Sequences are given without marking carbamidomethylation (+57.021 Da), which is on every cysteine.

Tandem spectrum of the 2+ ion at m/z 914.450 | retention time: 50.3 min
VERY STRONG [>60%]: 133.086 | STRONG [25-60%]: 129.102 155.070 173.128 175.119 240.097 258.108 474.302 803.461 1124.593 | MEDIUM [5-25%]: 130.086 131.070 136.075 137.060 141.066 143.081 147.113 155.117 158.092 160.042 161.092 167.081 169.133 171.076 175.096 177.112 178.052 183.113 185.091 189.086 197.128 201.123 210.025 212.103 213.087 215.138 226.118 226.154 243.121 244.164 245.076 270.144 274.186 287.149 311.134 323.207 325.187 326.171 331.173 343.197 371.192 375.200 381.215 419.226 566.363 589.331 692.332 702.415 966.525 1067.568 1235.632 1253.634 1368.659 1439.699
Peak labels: y(4) at 474.302 | b(3)-H2O at 258.108 | y(1) at 175.119 | y(10) at 1124.593 | int. SI-CO at 173.128 | y(7) at 803.461 | Y immonium at 136.075 | b(2)-H2O at 171.076 | int. SI at 201.123 | y(13) at 1439.699 | y(12) at 1368.659 | y(8) at 966.525 | y(11) at 1253.634 | y(5) at 589.331 | b(2) at 189.086 | y(6) at 702.415 | int. TL-H2O at 197.128 | y(9) at 1067.568 | b(4)-H2O at 371.192 | int. SI-H2O at 183.113 | y(11)-H2O at 1235.632 | y(2) at 274.186 | y(1)-NH3 at 158.092 | int. TL at 215.138 | int. DE at 245.076 | a(2) at 161.092
Match: TSSIADEGTYTLDSIVR
Conf.: 99%
Other contenders: n/a
Modifications: none
Chemical formula: C77H126N20O31
Share of listed intensity explained: 49%
Bonds covered: 13 of 16
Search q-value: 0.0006
Precursor neutral mass: 1826.885 Da
Order not shown by the fragments: T1-S2, S3-I4, S14-I15

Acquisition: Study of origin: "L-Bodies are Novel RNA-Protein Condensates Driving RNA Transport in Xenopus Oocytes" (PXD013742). The sample was sourced from Xenopus laevis. Recorded for this sample: material: oocyte lysate, cross-linked, size-exclusion void-volume fractions; time: stage II oocyte. Enzyme: trypsin. Acquisition was done on Q Exactive.